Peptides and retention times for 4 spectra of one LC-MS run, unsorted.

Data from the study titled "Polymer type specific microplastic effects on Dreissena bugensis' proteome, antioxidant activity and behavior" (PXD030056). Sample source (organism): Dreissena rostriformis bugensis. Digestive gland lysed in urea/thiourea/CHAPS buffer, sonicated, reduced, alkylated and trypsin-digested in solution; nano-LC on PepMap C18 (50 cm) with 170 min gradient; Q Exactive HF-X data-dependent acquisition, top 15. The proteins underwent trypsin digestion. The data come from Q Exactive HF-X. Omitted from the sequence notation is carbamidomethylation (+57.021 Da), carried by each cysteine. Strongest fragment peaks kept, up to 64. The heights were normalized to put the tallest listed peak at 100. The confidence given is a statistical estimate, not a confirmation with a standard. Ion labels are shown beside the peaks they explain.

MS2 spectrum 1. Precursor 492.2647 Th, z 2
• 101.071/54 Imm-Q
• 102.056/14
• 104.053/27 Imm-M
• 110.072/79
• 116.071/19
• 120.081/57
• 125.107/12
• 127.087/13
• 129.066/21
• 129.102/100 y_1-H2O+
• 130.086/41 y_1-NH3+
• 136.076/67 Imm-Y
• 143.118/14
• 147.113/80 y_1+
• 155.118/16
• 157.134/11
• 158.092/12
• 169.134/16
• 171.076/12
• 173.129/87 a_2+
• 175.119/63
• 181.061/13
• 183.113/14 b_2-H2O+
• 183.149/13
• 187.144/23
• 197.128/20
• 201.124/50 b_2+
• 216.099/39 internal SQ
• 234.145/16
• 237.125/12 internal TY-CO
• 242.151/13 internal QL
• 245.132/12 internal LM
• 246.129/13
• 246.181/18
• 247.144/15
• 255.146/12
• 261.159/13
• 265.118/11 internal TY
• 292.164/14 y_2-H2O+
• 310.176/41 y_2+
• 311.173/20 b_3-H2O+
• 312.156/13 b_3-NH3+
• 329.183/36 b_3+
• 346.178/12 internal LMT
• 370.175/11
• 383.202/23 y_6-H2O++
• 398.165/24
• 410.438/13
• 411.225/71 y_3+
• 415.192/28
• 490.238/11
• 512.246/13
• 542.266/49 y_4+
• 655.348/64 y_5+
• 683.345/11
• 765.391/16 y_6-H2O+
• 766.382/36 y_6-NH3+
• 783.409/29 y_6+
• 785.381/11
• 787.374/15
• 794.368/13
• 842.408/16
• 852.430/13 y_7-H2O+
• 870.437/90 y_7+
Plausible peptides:
1) LSQLMTYK: near certain
tR = 64.3 min

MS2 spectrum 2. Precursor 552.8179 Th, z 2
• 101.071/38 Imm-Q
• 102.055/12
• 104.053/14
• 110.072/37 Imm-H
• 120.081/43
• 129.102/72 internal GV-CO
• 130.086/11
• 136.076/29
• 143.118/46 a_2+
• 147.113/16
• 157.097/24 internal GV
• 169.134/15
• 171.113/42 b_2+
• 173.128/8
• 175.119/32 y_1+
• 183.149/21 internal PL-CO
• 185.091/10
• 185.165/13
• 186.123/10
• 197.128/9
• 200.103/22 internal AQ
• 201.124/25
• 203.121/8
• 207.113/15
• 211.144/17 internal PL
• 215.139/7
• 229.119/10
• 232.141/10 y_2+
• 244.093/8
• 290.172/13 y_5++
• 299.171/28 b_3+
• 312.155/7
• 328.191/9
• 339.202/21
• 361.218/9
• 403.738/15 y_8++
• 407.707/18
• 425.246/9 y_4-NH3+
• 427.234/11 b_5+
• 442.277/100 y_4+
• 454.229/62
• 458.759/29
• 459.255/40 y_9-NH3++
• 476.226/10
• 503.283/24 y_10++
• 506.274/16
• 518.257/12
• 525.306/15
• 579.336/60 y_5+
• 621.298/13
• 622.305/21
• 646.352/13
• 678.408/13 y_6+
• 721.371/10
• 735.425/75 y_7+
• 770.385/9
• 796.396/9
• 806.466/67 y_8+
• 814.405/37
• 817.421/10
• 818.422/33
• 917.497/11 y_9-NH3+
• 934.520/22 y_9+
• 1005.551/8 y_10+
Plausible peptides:
1) VAQAGVHPLGR: near certain
tR = 74.9 min

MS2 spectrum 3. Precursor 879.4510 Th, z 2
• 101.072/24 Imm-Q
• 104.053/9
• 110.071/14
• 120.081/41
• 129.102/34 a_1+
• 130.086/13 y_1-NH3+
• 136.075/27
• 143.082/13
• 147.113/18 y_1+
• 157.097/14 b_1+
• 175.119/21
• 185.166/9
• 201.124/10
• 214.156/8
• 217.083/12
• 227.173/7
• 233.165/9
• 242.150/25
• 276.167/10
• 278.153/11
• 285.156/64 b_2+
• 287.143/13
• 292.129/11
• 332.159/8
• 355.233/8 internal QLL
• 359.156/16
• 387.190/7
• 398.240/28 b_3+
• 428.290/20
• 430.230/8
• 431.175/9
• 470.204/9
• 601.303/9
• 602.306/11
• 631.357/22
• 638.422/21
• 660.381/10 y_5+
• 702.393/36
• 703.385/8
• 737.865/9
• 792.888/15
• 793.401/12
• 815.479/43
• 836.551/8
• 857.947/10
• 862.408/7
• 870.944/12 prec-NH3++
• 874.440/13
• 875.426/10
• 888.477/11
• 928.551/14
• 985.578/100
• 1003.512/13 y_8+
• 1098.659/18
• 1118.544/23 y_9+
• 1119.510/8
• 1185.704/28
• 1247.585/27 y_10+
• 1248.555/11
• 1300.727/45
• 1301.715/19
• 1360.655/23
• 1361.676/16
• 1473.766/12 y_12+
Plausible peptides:
1) [Carbamyl]-IQLLEDDLDRTQQK: very likely
tR = 129.9 min

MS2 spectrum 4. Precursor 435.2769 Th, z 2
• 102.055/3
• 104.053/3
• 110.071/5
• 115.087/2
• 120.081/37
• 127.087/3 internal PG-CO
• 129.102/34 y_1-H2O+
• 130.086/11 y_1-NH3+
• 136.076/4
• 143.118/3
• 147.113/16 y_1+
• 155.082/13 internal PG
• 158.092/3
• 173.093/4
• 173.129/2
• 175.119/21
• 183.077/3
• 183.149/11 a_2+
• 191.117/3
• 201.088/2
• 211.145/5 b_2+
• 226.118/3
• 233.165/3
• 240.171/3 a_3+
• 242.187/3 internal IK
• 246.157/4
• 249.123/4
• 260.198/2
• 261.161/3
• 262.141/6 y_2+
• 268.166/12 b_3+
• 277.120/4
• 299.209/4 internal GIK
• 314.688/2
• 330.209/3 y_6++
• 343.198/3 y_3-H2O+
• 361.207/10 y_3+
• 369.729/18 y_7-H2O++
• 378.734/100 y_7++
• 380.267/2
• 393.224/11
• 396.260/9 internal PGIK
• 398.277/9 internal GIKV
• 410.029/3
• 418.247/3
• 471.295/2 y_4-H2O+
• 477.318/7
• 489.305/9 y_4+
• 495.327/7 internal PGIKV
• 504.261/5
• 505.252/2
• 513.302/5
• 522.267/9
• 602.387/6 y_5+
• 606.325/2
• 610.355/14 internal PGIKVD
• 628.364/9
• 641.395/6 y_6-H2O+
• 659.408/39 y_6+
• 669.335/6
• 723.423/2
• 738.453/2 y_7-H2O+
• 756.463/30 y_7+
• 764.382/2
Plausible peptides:
1) IPGIKVDK: near certain
tR = 70.4 min